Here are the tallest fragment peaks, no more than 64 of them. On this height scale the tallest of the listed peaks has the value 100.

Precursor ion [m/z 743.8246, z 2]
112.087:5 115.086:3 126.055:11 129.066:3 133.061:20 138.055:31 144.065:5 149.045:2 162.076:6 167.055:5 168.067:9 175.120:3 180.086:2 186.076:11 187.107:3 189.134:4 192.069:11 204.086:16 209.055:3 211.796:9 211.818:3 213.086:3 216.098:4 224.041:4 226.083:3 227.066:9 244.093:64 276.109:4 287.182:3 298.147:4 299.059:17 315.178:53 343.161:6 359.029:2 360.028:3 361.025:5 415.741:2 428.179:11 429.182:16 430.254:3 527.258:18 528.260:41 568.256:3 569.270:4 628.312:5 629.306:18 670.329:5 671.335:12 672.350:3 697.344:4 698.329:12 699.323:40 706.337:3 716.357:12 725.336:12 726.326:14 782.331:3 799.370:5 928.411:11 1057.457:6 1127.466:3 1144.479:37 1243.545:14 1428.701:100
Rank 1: DQVSEEETNHE(me)R
Match confidence: 70%
Other possibilities: DQVSEEETNHER(me) (20%)
Too few site-determining ions to place the modification firmly.
Source protein: Elongation factor Ts (tsf, P80700)
Protein positions: 195-206
Protein's organism: Bacillus subtilis
Neutral mass: 1485.635 Da
Peak annotations, assuming the first:
112.087,immonium R-NH3
175.120,y1
216.098,a2
226.083,b2-H2O
227.066,b2-NH3
244.093,b2
343.161,b3
569.270,y4
670.329,y5
782.331,y6-NH3
799.370,y6
928.411,y7
1057.457,y8
1127.466,y9-NH3
1144.479,y9
1243.545,y10

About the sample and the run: The material is from Bacillus subtilis subsp. subtilis str. 168. Sample details: strain: 168. enzyme=trypsin. Acquisition was done on Q Exactive.